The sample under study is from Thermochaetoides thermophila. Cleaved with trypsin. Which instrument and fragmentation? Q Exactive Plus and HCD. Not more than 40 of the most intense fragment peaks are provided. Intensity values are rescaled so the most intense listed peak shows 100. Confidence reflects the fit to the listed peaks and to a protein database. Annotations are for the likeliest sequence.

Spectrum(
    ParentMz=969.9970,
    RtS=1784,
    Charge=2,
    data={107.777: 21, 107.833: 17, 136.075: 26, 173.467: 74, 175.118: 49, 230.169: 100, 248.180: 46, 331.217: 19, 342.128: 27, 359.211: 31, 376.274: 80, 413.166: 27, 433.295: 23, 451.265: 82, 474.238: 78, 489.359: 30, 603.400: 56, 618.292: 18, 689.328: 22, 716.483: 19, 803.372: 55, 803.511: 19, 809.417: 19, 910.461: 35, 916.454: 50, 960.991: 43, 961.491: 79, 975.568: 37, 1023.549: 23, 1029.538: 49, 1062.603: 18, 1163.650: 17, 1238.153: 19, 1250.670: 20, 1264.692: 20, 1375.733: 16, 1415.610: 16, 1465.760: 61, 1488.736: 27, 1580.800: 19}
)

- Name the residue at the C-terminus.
  That is arginine (R).

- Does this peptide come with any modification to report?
  Yes. To report: a TMT 6/10/11-plex tag on the N-terminus.

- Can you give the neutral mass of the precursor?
  Take the m/z, subtract 1.00728, multiply what remains by 2, and you get 1937.979 Da.

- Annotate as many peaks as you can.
  136.075 is imm Y; 175.118 is y1; 230.169 is intact tag; 331.217 is a1; 359.211 is b1; 451.265 is y3; 474.238 is b2; 618.292 is b4; 689.328 is b5; 803.372 is b6; 809.417 is y7; 910.461 is y8; 916.454 is b7; 960.991 is parent-H2O 2+; 961.491 is parent-NH3 2+; 1023.549 is y9; 1029.538 is b8; 1250.670 is y11; 1465.760 is y14; 1488.736 is b13; 1580.800 is y15

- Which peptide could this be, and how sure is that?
  [+229.1629]-EDGSANLLTGVSDYIR
Reliability: firm

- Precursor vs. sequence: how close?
  Theoretical m/z = 970.0021, thus error = -5.3 ppm.